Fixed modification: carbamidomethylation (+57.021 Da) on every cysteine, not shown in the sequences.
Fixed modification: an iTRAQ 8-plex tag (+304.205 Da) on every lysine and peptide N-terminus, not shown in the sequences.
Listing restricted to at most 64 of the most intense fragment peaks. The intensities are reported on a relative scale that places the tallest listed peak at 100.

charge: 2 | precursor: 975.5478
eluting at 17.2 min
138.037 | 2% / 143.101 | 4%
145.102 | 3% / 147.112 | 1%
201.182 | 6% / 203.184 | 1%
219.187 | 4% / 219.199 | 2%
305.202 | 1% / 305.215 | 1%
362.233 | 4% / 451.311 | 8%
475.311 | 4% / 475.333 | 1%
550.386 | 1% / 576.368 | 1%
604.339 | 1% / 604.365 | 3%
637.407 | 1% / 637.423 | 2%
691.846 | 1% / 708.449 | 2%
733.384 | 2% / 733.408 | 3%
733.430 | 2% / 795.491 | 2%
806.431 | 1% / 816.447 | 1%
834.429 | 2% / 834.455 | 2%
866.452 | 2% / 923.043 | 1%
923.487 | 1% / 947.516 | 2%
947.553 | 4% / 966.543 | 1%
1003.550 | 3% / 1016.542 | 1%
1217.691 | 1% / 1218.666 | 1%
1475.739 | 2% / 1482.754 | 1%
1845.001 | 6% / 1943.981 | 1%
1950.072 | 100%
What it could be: {"VAEEAANNLPEGK": "highly likely, 90%"}
Modifications: only the fixed ones | Elemental formula: C70[13C]14H140N22[15N]2O28 | Explained intensity: 63% | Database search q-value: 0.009 | Measured neutral mass: 1949.081 Da
What each peak is: y1 = 451.311 | b2 = 475.311 | a3 = 576.368 | b3 = 604.365 | b4 = 733.408 | precursor-H2O²⁺ = 966.543 | y9 = 1217.691 | y11 = 1475.739 | b12-NH3 = 1482.754 | precursor = 1950.072

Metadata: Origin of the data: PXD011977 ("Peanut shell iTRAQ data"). The sample is from Arachis hypogaea. The sample: run type: fraction series; material: shell; extract: high-pH reversed-phase peptide fraction; itraq channels: mixed treatment conditions. Proteolytic enzyme: trypsin. The peptides were measured on TripleTOF 5600.